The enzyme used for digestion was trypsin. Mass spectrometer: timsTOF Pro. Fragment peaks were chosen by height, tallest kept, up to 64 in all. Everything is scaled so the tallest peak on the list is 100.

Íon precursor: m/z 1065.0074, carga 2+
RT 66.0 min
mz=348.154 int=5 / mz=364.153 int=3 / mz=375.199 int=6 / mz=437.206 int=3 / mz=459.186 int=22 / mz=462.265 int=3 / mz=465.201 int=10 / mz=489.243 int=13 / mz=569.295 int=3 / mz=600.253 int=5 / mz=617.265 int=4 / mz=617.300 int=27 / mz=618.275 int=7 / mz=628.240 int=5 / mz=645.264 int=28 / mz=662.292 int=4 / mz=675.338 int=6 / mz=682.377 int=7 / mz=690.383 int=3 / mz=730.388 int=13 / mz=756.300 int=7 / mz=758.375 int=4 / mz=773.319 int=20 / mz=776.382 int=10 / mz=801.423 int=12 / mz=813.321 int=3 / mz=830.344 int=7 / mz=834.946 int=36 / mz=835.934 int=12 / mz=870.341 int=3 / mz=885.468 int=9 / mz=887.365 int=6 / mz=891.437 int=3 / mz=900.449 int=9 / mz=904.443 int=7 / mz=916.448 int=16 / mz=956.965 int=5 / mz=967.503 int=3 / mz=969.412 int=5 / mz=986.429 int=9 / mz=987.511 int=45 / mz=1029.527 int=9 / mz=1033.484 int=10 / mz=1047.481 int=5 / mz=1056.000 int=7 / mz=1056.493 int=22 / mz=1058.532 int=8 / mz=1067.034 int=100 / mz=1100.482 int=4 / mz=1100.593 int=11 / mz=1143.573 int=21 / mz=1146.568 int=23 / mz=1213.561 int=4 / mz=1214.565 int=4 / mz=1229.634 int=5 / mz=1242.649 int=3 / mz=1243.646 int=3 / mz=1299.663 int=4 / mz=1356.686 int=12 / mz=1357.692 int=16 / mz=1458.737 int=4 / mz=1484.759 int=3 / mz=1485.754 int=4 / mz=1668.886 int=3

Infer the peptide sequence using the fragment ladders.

Since the precursor at m/z 1065.0074 has charge 2+, its neutral mass is 2128.000 Da.

The y series goes from the C-terminus, and its starting value is water plus a proton (19.018):
y? 375.199: +356.181 = residues not identified by this step
y? 489.243: +114.044 = N
y? 617.300: +128.057 = Q
y? 730.388: +113.088 = L/I
y? 801.423: +71.035 = A
y? 916.448: +115.025 = D
y? 1029.527: +113.079 = L/I
y? 1143.573: +114.046 = N
y? 1242.649: +99.076 = V
y? 1299.663: +57.014 = G
y? 1356.686: +57.023 = G
y? 1484.759: +128.073 = Q
Gap between the last y ion and the whole peptide (MH+): 644.25 = residues not identified by this step

The b-ion series, read from the N-terminus, with a start of 1.007 (one proton):
b? 459.186: +458.179 = residues not identified by this step
b? 645.264: +186.078 = W
b? 773.319: +128.055 = Q
b? 830.344: +57.025 = G
b? 887.365: +57.021 = G
b? 986.429: +99.064 = V
b? 1100.482: +114.053 = N
b? 1213.561: +113.079 = L/I

These steps get as far as <458.179>WQGGVNLDALQN<356.181>, leaving the gaps open. L stands for leucine or isoleucine, which have the same mass.

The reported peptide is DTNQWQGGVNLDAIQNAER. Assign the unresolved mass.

458.179 = DTNQ (calculated 458.176)
356.181 = AER (calculated 356.181)
Total: 2127.993 Da calculated, 2128.000 Da from the precursor.

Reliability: very high
Identified fragments: 375.199 = y3, 459.186 = b4, 489.243 = y4, 617.265 = a5, 617.300 = y5, 628.240 = b5-NH3, 645.264 = b5, 730.388 = y6, 756.300 = b6-NH3, 773.319 = b6, 801.423 = y7, 813.321 = b7-NH3, 830.344 = b7, 870.341 = b8-NH3, 887.365 = b8, 891.437 = y16-NH3++, 916.448 = y8, 956.965 = y17++, 969.412 = b9-NH3, 986.429 = b9, 1029.527 = y9, 1056.000 = p-H2O++, 1056.493 = p-NH3++, 1100.482 = b10, 1143.573 = y10, 1213.561 = b11, 1214.565 = b11 isotope, 1242.649 = y11, 1243.646 = y11 isotope, 1299.663 = y12, 1356.686 = y13, 1357.692 = y13 isotope, 1484.759 = y14, 1485.754 = y14 isotope